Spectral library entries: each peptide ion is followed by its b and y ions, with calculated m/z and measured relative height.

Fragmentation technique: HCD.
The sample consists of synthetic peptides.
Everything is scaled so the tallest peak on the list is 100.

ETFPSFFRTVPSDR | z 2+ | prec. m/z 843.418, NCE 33
175.119 100 y1
231.098 15 b2
290.146 4 y2
377.178 2 y3
378.166 3 b3
474.231 33 y4
489.262 2 y8++
562.796 4 y9++
573.299 7 y5
654.838 20 y11++
655.332 14 b11++
674.347 14 y6
728.373 8 y12++
778.896 36 y13++
1012.489 4 b8
1113.536 3 b9
1212.605 9 b10
1308.670 2 y11
1309.658 1 b11
1396.690 2 b12
1511.717 35 b13

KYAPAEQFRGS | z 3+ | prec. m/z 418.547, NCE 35
106.050 10 y1
163.071 4 y2
230.631 1 b4++
233.624 2 y4++
292.166 5 b2
297.653 1 y5++
319.172 24 y3
363.203 100 b3
446.220 3 y8++
460.255 29 b4
466.241 84 y4
531.293 47 b5
594.299 64 y5
660.335 8 b6
723.342 16 y6
794.379 4 y7

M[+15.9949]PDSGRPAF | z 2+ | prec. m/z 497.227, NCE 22
166.086 37 y1
245.095 54 b2
334.176 67 y3
360.122 17 b3
414.687 34 b8++
423.709 53 y8++
447.154 16 b4
490.277 9 y4
547.299 44 y5
634.331 63 y6
660.277 22 b6
749.358 100 y7
828.367 7 b8
846.410 76 y8

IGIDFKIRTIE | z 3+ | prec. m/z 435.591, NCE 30
148.060 9 y1
171.113 18 b2
261.145 2 y2
284.197 1 b3
380.240 12 y6++
399.224 4 b4
453.774 33 y7++
511.287 26 y8++
518.293 17 y4
522.814 7 b9++
567.830 10 y9++
596.340 100 y10++
631.377 42 y5
674.387 2 b6
759.472 23 y6
906.541 12 y7
1021.568 19 y8
1044.620 1 b9

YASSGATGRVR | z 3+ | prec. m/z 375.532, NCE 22
235.108 11 b2
358.712 6 y7++
402.228 9 y8++
445.744 100 y9++
481.262 50 y10++